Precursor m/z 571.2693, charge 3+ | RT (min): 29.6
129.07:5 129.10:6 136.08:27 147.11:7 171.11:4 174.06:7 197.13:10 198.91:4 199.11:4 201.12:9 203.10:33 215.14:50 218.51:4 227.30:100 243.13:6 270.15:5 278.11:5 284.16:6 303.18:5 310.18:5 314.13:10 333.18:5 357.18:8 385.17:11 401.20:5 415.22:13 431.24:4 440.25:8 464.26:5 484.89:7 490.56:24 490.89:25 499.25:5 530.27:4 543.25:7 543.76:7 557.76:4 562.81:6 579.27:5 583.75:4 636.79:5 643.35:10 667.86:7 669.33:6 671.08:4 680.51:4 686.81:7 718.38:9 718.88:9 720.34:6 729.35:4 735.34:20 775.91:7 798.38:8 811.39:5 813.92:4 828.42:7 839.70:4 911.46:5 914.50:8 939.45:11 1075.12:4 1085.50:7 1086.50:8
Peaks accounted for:
147.11: y1 +K
333.18: y3 +AD
669.33: y6 +AQH
798.38: y7 +E
1085.50: y9 +PW[Trp->Kynurenin]
543.25: y9(2+)
686.81: y12(2+) +TDA
735.34: y13(2+) +P
490.56: y13(3+)
243.13: b2 +EI
129.10: y1-H2O
215.14: a2
490.89: y13(3+) isotope
543.76: y9(2+) isotope
1086.50: y9 isotope
Best hit: EIPTDAPW[Trp->Kynurenin]EAQHADK (leaning, 75%) / something else (doubtful, 25%)
Measured neutral mass: 1710.786 Da

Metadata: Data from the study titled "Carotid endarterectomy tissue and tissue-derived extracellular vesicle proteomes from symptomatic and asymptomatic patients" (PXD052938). Species of origin: Homo sapiens. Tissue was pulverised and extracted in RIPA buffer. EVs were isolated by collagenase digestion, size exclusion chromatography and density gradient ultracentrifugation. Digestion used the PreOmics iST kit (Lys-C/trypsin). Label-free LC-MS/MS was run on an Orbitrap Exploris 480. The protease here was trypsin. Instrument: Orbitrap Exploris 480; fragmentation: HCD.